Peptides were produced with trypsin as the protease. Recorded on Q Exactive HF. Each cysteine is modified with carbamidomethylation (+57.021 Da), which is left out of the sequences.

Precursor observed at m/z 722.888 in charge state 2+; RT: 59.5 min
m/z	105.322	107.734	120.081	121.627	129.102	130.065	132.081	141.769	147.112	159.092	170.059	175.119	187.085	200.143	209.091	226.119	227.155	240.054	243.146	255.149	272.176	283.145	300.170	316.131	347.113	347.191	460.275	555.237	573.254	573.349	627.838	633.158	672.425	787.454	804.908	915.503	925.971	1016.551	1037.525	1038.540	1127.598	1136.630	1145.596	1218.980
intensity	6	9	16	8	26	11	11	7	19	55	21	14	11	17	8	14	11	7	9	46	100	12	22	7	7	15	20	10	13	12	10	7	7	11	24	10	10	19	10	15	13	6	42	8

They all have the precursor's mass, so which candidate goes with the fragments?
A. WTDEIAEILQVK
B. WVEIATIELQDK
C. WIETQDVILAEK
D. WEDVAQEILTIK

Selected: C, WIETQDVILAEK. Matched b and y ions per candidate: 1 for A, 1 for B, 10 for C and 2 for D.

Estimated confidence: almost certain, 99%
Interpreted peaks:
y1-H2O 129.102
y1 147.112
imm. W 159.092
a2 272.176
b2 300.170
y3 347.191
y4 460.275
y5 573.349
y6 672.425
y7 787.454
y8 915.503
y9 1016.551
y10-H2O 1127.598
y10 1145.596